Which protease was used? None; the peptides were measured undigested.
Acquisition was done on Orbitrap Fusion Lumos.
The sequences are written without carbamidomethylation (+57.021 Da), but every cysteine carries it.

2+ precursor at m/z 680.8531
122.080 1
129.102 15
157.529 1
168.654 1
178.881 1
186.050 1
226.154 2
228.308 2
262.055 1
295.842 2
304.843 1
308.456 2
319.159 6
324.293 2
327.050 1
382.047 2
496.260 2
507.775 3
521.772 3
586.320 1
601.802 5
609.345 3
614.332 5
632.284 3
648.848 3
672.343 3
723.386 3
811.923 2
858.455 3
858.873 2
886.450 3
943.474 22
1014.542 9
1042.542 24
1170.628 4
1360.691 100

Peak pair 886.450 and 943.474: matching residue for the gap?
The step is 57.024; glycine (G) has residue mass 57.021 and matches it.

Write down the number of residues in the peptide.
Residue count: 12.

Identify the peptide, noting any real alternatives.
TRTHINYGVKGD - almost certain, 99%

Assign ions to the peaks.
y3 +KGD (319.159), b4 (496.260), b5 +I (609.345), b6 +N (723.386), b7 +Y (886.450), b8 +G (943.474), b9 +V (1042.542), b9^2 (521.772), b10 +K (1170.628), b11^2 +G (614.332), a7 (858.455), a9 (1014.542), prec-NH3^2 (672.343), prec (1360.691)